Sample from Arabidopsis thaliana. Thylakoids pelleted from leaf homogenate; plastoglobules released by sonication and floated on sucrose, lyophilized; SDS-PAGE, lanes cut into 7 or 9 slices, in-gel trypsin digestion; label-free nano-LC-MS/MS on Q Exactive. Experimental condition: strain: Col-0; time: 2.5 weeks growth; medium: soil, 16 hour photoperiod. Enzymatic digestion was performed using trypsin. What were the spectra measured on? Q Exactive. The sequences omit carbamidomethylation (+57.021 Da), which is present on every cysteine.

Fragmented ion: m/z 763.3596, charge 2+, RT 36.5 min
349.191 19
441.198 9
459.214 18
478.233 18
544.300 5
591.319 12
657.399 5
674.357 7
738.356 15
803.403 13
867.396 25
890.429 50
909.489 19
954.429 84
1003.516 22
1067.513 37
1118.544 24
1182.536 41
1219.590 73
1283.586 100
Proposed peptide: IETDLSEM(ox)IEAMK
Chance of being right: 0.99
Molecular formula: C63H108N14O25S2; Precursor mass error: -0.3 ppm; Bond coverage: 9 of 12; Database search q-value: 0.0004; Measured neutral mass: 1524.705 Da
Interpreted peaks: y3 at 349.191, b4-H2O at 441.198, b4 at 459.214, y4 at 478.233, y5 at 591.319, y6-CH4SO at 674.357, y6 at 738.356, y7-CH4SO at 803.403, y7 at 867.396, y8-CH4SO at 890.429, y8 at 954.429, y9-CH4SO at 1003.516, y9 at 1067.513, y10-CH4SO at 1118.544, y10 at 1182.536, y11-CH4SO at 1219.590, y11 at 1283.586